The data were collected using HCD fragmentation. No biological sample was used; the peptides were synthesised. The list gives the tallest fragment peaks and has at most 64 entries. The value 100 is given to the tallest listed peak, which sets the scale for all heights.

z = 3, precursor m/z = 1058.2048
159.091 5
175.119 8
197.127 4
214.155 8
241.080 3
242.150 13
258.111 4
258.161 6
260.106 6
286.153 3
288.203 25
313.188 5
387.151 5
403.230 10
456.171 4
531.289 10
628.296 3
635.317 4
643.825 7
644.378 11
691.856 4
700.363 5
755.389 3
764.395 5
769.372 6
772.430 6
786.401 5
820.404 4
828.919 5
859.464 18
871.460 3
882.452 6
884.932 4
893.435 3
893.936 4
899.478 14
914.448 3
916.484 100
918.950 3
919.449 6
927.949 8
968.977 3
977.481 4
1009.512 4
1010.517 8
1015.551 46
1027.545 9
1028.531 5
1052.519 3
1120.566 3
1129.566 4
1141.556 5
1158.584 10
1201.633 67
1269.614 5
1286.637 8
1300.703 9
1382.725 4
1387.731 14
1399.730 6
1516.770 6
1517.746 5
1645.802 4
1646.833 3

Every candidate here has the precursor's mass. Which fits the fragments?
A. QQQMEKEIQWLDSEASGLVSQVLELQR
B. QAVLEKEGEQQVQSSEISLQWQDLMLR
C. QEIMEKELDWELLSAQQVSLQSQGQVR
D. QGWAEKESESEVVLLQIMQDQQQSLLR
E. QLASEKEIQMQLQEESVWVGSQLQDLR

Answer: E

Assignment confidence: 99%
Identified fragments:
imm. W 159.09
y(1)+ 175.12
a(2)+ 214.16
b(2)+ 242.15
int. VW-CO 258.16
int. QM 260.11
int. VW 286.15
y(2)+ 288.20
b(3)+ 313.19
int. QEE 387.15
y(3)+ 403.23
y(4)+ 531.29
b(11)-NH3++ 635.32
b(11)++ 643.83
y(5)+ 644.38
b(12)-NH3++ 691.86
b(12)++ 700.36
b(13)-H2O++ 755.39
b(13)++ 764.40
b(7)-NH3+ 769.37
y(6)+ 772.43
b(7)+ 786.40
b(14)-NH3++ 820.40
b(14)++ 828.92
y(7)+ 859.46
b(8)-NH3+ 882.45
b(15)-NH3++ 884.93
b(15)++ 893.44
b(15)++ isotope 893.94
b(8)+ 899.48
y(8)+ 916.48
b(16)-H2O++ 927.95
b(17)-H2O++ 977.48
b(9)-NH3+ 1010.52
y(9)+ 1015.55
b(9)+ 1027.55
p-NH3+++ 1052.52
b(10)-NH3+ 1141.56
b(10)+ 1158.58
y(10)+ 1201.63
b(11)-NH3+ 1269.61
b(11)+ 1286.64
y(11)+ 1300.70
y(12)+ 1387.73
b(12)+ 1399.73
y(13)+ 1516.77